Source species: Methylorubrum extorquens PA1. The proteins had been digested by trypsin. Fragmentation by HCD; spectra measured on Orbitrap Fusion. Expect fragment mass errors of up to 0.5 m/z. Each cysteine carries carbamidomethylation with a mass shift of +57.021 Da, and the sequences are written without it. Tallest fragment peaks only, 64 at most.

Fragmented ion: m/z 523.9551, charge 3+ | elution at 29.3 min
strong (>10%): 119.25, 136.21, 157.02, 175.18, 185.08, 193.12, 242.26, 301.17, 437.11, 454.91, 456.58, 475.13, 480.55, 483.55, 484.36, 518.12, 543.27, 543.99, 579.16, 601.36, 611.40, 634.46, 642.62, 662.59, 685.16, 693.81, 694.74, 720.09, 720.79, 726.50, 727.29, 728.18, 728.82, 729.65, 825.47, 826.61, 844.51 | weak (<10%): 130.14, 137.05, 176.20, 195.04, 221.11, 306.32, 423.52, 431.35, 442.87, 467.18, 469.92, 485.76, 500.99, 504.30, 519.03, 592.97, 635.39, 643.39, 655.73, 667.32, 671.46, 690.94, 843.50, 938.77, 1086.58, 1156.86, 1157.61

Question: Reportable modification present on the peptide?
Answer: Modifications to report: none.

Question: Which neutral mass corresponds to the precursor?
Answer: A neutral mass of 1568.843 Da follows from (m/z − 1.00728) × 3.

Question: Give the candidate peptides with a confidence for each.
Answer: IATQAFLVDKGNHR
Chance of being right: 99%
Also possible: nothing close

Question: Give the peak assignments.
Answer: y1 at 175.18, y4^2 at 242.26, y5 at 611.40, y5^2 at 306.32, y6 at 726.50, y7 at 825.47, y8^2 at 469.92, y9^2 at 543.27, y10^2 at 579.16, y12^2 at 693.81, y13^2 at 728.82, b2 at 185.08, b8 at 844.51, b9^2 at 480.55, y13-H2O^2 at 720.09, b5-H2O at 467.18, prec-H2O^3 at 518.12, y7+i at 826.61

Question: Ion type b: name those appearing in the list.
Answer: b2, b8 and b9.

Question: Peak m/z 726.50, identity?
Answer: At m/z 726.50: y6, corresponding to the last 6 residues (DKGNHR), charge 1+.

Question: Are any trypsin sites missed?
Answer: The count is 1, after K10.

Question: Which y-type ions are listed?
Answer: y1, y4, y5, y6, y7, y8, y9, y10, y12 and y13.